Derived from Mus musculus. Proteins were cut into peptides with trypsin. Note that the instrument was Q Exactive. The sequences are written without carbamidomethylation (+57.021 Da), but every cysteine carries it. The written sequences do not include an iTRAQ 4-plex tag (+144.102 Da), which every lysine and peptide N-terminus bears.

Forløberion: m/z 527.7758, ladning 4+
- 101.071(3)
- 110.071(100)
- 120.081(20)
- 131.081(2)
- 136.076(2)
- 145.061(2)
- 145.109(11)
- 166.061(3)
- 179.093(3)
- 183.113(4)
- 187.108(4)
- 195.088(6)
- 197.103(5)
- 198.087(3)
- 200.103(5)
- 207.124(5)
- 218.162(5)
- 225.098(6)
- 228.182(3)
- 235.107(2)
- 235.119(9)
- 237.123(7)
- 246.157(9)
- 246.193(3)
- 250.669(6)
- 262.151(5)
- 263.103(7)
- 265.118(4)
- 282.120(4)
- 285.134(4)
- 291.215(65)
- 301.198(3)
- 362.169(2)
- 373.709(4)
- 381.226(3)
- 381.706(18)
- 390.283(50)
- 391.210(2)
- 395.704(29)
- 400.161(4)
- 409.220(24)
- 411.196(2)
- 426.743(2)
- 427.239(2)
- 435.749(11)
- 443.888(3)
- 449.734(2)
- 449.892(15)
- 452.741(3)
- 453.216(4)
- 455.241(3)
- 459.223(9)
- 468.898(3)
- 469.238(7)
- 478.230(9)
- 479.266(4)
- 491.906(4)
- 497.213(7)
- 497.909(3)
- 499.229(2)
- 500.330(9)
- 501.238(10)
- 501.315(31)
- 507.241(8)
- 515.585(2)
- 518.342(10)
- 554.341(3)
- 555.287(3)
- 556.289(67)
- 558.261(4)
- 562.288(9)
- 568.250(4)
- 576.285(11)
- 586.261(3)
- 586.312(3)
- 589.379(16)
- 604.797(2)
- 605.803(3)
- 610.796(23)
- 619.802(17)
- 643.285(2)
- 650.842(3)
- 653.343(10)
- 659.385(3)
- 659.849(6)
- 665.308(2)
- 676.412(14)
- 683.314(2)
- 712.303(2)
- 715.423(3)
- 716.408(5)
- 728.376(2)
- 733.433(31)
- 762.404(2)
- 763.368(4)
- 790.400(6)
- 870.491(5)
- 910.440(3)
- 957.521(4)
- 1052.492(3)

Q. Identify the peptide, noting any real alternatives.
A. {"TYFPHFDVSHGSAQVK": 0.99}

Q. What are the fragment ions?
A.
imm(Q): 101.07
imm(H): 110.07
imm(F): 120.08
imm(Y): 136.08
GS internal: 145.06
tag ion: 145.11
VS internal: 187.11
HG internal: 195.09
SH-CO internal: 197.10
AQ internal: 200.10
PH-CO internal: 207.12
a1: 218.16
SH internal: 225.10
FD-CO internal: 235.11
PH internal: 235.12
b1: 246.16
FD internal: 263.10
SHG internal: 282.12
HF internal: 285.13
y1: 291.22
FDV internal: 362.17
a2: 381.23
y2: 390.28
y10 3+: 391.21
b5 2+: 395.70
HFD internal: 400.16
b2: 409.22
y7-H2O 2+: 426.74
y7-NH3 2+: 427.24
y7 2+: 435.75
b10 3+: 459.22
b6 2+: 469.24
b11 3+: 478.23
y8 2+: 479.27
PHFD internal: 497.21
HFDV internal: 499.23
y3-H2O: 500.33
y3-NH3: 501.32
b12 3+: 507.24
y3: 518.34
b3: 556.29
b8 2+: 576.29
y10 2+: 586.31
y4: 589.38
b9-H2O 2+: 610.80
b9 2+: 619.80
y11-H2O 2+: 650.84
b4: 653.34
y5-NH3: 659.39
y11 2+: 659.85
y5: 676.41
PHFDVS internal: 683.31
y6-H2O: 715.42
y6-NH3: 716.41
y12 2+: 728.38
y6: 733.43
a5: 762.40
b5: 790.40
y7: 870.49
y8: 957.52
b7: 1052.49

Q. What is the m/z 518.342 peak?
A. The ion at m/z 518.342 is y3, corresponding to the last 3 residues (QVK), charge 1+.

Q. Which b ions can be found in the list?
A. b1, b2, b3, b4, b5, b6, b7, b8, b9, b10, b11 and b12.